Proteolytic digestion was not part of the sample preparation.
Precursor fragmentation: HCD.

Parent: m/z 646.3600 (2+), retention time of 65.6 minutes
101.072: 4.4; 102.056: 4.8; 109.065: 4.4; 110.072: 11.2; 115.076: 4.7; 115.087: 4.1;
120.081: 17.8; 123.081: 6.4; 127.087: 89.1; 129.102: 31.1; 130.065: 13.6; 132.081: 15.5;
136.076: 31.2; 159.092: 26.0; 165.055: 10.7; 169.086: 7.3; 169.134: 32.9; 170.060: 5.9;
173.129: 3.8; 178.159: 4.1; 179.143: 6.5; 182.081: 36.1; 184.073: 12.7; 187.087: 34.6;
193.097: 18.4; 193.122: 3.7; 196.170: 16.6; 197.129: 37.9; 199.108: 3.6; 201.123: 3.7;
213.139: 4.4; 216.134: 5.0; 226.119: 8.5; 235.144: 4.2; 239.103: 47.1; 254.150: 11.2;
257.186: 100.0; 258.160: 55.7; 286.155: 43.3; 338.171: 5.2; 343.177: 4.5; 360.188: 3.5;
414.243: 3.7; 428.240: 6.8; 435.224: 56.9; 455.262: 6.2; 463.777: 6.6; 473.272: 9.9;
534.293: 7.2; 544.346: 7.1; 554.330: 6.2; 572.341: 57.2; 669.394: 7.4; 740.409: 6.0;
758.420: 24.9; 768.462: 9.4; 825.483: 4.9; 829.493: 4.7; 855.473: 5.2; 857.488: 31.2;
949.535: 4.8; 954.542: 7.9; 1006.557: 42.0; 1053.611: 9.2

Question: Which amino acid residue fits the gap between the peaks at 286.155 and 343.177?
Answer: The interval measures 57.022 and matches glycine (G), residue mass 57.021.

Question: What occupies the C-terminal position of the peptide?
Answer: Y (tyrosine).

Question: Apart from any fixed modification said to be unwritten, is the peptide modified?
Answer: No, none.

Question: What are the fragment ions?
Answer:
136.076,imm(Y)
159.092,imm(W)
182.081,y1
239.103,y2
254.150,int(PVG)
258.160,a2
286.155,b2
338.171,y3
343.177,b3
360.188,int(GSSK)
435.224,y4
534.293,y5
740.409,b7-H2O
758.420,b7
829.493,a8
857.488,b8
949.535,y9
954.542,b9
1006.557,y10
1053.611,b10

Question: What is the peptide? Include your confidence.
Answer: VWGSSKLVPVGY
Confidence in the match: secure

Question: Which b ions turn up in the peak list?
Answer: b2, b3, b7, b8, b9 and b10.

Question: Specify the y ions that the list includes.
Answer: y1, y2, y3, y4, y5, y9 and y10.